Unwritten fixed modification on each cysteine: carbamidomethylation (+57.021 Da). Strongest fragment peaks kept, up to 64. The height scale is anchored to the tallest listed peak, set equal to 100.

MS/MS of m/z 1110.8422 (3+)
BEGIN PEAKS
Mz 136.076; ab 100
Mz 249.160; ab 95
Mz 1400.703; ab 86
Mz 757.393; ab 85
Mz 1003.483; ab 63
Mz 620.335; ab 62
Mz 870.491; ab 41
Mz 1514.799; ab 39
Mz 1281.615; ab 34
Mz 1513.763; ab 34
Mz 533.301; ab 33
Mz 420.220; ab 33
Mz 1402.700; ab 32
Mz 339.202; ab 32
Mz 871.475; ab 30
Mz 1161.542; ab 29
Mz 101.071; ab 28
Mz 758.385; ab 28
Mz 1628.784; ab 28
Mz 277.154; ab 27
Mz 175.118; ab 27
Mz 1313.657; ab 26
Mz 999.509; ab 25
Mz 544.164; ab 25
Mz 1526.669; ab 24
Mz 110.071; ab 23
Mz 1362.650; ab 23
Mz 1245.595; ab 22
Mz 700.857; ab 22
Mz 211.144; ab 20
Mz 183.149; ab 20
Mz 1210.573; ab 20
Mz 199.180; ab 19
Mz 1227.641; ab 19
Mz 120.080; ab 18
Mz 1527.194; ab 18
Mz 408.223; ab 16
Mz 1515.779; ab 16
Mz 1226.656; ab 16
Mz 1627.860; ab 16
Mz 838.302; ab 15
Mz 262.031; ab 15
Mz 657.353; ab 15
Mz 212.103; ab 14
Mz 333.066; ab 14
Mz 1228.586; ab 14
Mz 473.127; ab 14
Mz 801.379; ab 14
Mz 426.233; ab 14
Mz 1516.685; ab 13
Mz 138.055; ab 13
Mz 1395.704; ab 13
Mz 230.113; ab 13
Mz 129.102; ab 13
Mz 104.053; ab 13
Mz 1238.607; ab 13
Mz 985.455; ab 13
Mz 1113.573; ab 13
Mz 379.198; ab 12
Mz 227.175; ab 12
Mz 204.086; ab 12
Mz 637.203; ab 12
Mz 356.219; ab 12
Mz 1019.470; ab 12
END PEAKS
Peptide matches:
1. YCCGAGTAADTDMTTQLISSNLELHSLSTGR - 0.90
Calculated mass: 3329.4962 Da
Precursor mass error: +2.6 ppm
Matched intensity: 43%
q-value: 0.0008
Organism: Homo sapiens
Peptide ends: one end was not made by the enzyme
Residues the ladder does not order: Y1-G4, A5-A8, A9-I18, N21-L22, S28-G30
Labelled peaks: Q immonium (101.071); M immonium (104.053); H immonium (110.071); Y immonium (136.076); y1 (175.118); int(AGT-H2O) (212.103); int(AGT) (230.113); int(LEL) (356.219); y7++ (379.198); y4 (420.220); y5 (533.301); y6 (620.335); y12++ (657.353); y13++ (700.857); y7 (757.393); y8 (870.491); y9 (999.509); y11 (1226.656); y23++ (1245.595); y12 (1313.657); y27++ (1395.704); y13 (1400.703)

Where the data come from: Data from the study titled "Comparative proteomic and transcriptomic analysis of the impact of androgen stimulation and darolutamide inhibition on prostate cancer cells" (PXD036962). The sample originates from Homo sapiens. enzyme=trypsin. The mass spectrometer used was Q Exactive Plus, with HCD as the fragmentation method.